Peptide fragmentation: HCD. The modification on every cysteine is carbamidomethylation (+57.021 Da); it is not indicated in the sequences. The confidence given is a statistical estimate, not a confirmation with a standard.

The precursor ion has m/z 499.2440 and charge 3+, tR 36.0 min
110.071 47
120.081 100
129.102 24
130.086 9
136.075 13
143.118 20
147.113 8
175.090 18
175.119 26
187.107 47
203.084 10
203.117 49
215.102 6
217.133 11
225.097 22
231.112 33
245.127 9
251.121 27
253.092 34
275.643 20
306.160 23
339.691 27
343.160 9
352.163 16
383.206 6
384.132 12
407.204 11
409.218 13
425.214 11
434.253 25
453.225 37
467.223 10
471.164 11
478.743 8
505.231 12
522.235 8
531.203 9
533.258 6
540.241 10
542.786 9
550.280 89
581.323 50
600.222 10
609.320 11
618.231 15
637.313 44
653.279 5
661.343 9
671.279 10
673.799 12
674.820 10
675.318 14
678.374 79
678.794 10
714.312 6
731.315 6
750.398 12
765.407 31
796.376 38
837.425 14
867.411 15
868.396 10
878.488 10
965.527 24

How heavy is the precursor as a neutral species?
The calculation (m/z − 1.00728) × 3 returns 1494.710 Da.

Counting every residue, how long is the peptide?
A total of 12 residues.

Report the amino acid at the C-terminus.
The residue is lysine (K).

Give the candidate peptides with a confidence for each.
FMDHSISPFMRK
Assignment confidence: very strong

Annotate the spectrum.
120.08 immonium F, 678.37 y5, 581.32 y4, 110.07 immonium H, 765.41 y6, 339.69 y5^2, 251.12 a2, 434.25 y3, 965.53 y8, 129.10 y1-18, 618.23 b5, 675.32 b11^2, 384.13 internal-MDH, 471.16 internal-MDHS, 425.21 internal-HSIS, 878.49 y7, 674.82 y11^2, 600.22 b5-18, 542.79 y9-18^2, 130.09 y1-17, 531.20 b4, 661.34 y5-17, 147.11 y1, 731.32 b6, 383.21 y6^2